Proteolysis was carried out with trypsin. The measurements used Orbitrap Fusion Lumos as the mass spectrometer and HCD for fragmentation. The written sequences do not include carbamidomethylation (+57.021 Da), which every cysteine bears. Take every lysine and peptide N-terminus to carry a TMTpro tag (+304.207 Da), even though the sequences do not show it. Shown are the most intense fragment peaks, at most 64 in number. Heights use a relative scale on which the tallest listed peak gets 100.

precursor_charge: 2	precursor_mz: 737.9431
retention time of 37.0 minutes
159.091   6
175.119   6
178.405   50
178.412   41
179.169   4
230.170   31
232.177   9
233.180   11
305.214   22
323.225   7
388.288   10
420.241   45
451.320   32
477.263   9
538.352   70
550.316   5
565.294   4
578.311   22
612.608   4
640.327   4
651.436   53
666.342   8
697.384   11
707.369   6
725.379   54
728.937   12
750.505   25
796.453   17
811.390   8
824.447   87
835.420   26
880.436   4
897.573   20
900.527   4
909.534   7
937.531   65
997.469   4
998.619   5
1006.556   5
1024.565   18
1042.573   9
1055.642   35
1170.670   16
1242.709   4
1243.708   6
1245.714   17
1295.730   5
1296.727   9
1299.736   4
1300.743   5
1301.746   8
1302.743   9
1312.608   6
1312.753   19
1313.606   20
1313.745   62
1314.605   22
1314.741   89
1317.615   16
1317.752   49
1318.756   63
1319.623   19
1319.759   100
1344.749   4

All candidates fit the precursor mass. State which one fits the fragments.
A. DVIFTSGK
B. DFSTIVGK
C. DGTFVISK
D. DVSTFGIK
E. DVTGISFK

DGTFVISK, choice C. Matched b and y ions stand at 4 for A, 4 for B, 14 for C, 4 for D and 4 for E.

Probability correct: 99%
Labelled peaks:
- b5, 824.447
- y2, 538.352
- b6, 937.531
- b4, 725.379
- y3, 651.436
- b1, 420.241
- y7, 1055.642
- y1, 451.320
- y4, 750.505
- intact tag, 305.214
- b3, 578.311
- y5, 897.573
- b7, 1024.565
- a5, 796.453
- precursor-H2O++, 728.937
- a4, 697.384
- b2, 477.263
- a6, 909.534
- b4-H2O, 707.369
- a3, 550.316
- y6, 998.619
- b7-H2O, 1006.556